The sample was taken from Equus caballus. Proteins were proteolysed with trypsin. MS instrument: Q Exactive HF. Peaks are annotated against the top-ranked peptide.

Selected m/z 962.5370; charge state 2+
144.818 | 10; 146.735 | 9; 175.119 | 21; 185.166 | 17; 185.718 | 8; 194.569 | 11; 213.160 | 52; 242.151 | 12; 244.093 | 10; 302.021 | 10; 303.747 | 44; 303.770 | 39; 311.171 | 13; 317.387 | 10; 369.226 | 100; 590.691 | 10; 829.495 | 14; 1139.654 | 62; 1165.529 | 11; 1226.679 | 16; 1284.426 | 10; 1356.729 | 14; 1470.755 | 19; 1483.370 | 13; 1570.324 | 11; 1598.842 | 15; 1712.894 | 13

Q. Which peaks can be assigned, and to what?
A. 175.119: y1 | 369.226: y3 | 829.495: y7 | 1139.654: y10 | 1226.679: y11 | 1470.755: y13 | 1598.842: y14 | 213.160: b2 | 185.166: a2 | 242.151: internal IQ | 244.093: internal QD | 311.171: internal PNV

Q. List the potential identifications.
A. VLIQDESPNVTVFIPPR - 99%

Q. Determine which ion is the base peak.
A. m/z 369.226 = y3; the last 3 residues (PPR), charge 1+.